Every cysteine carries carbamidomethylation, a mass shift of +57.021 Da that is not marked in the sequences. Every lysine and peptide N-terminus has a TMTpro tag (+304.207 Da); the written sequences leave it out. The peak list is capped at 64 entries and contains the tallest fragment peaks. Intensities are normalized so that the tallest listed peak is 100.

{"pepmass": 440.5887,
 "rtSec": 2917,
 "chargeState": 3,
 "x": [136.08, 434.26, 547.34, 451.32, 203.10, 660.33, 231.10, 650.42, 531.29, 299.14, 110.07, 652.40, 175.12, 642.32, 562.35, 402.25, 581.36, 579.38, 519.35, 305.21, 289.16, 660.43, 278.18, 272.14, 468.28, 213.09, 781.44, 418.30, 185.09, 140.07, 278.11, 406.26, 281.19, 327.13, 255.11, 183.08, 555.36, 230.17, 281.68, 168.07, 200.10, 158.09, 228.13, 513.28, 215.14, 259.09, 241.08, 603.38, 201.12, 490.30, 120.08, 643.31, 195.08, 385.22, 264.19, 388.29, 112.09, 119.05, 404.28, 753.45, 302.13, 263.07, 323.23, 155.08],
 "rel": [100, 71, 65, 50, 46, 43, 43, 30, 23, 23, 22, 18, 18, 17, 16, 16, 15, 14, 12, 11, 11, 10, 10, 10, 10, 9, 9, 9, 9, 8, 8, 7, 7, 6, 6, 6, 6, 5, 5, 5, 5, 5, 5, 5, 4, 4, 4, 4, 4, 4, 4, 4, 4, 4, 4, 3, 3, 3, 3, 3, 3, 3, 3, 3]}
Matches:
1) ELIEELNR	99%
Mods: only the fixed ones
Chemical formula: C51[13C]7H99N13[15N]2O19
Theoretical neutral mass: 1318.7417 Da
Mass error: +1.9 ppm
Matched intensity: 37%
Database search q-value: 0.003
Protein: Mastermind-like protein 1 (MAML1, Q92585)
Position in protein: 253-260
Measured neutral mass: 1318.744 Da
Order not fixed by the main ion series: none
Ion assignments:
- b1, 434.26
- b2, 547.34
- y5, 660.33
- y4, 531.29
- y1, 175.12
- y5-H2O, 642.32
- y3, 402.25
- a2, 519.35
- tag ion, 305.21
- y2, 289.16
- b3, 660.43
- y2-NH3, 272.14
- a1, 406.26
- y1-NH3, 158.09
- y4-H2O, 513.28
- y3-NH3, 385.22
- imm R-NH3, 112.09

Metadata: Taxonomy: Homo sapiens. Sample conditions: material: cells. The sample was digested using trypsin. Fragmentation was done with HCD.